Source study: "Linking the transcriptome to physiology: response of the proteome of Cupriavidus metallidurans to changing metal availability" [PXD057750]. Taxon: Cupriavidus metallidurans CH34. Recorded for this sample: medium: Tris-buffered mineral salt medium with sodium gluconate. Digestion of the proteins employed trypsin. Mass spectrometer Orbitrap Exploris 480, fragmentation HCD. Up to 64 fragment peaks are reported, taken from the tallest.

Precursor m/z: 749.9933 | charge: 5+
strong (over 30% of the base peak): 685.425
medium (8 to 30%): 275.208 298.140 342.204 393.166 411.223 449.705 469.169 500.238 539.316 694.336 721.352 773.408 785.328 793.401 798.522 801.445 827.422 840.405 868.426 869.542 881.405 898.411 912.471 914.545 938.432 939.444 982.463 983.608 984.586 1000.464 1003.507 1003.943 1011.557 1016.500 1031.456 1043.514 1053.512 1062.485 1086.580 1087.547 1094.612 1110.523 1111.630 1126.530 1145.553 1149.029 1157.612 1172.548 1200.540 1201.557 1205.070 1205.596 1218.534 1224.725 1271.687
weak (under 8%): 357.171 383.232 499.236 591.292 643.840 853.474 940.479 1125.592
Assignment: TAYEK(cam)AFGGQVSTFGGHAWDAGLLLQNAIPEALKK
Confidence in the match: less likely
Lower-ranked matches: (cam)-TAYEKAFGGQVSTFGGHAWDAGLLLQNAIPEALKK (less likely)
The peaks do not settle the modification site.
Neutral mass: 3744.930 Da
Peak annotations (best match):
ion	m/z
y2	275.208
int. PEA	298.140
int. AIPE	411.223
int. PEALK	539.316
y6	685.425
b6	721.352
y7	798.522
b7	868.426
y8	869.542
b17²⁺	898.411
b9	982.463
y9	983.608
b30³⁺	1053.512
y10-NH3	1094.612
b10	1110.523
y10	1111.630
b23²⁺	1205.070
y11	1224.725